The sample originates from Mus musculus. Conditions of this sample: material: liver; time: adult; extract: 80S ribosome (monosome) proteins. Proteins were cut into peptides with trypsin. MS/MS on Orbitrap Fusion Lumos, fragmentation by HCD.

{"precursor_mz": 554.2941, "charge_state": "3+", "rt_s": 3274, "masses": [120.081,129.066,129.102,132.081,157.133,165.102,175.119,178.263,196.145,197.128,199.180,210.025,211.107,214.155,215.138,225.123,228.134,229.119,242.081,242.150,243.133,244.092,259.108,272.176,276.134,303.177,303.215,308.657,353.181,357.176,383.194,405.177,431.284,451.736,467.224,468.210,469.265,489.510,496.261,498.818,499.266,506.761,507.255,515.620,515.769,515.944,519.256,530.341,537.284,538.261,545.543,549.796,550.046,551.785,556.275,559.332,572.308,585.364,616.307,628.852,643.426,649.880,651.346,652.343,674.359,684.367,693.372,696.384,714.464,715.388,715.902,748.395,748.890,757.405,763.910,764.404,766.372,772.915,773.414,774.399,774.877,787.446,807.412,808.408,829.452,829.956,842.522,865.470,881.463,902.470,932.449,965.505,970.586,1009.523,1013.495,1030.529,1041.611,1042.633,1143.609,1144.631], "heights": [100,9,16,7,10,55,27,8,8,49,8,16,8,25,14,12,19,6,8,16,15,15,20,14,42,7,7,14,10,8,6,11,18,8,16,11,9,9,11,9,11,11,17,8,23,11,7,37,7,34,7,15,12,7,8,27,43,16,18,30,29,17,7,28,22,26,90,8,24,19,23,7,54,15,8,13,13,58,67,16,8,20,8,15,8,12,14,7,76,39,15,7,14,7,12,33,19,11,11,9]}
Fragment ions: [(120.081, "F immonium"), (175.119, "y1"), (259.108, "b2-NH3"), (276.134, "b2"), (303.177, "y2"), (357.176, "internal LQD"), (405.177, "b3"), (451.736, "y7^2+"), (506.761, "y8-H2O^2+"), (507.255, "y8-NH3^2+"), (515.769, "y8^2+"), (559.332, "y4"), (572.308, "y9^2+"), (628.852, "y10^2+"), (674.359, "y5"), (684.367, "y11-H2O^2+"), (693.372, "y11^2+"), (748.395, "y12-H2O^2+"), (748.890, "y12-NH3^2+"), (757.405, "y12^2+"), (787.446, "y6"), (902.470, "y7"), (1013.495, "y8-NH3"), (1030.529, "y8"), (1143.609, "y9")]
Interpretation: FQELLQDLDKQQR
Conf.: 99%
Alternative assignments: none in contention
PTMs: none
Elemental formula: C72H117N21O24
Precursor mass error: +1.5 ppm
Share of listed intensity explained: 37%
Bonds covered: 11 of 12
Source protein: Large ribosomal subunit protein mL64 (Gadd45gip1, Q9CR59)
Protein positions: 175-187
Neutral mass: 1659.860 Da
Order taken from the database: K10-Q11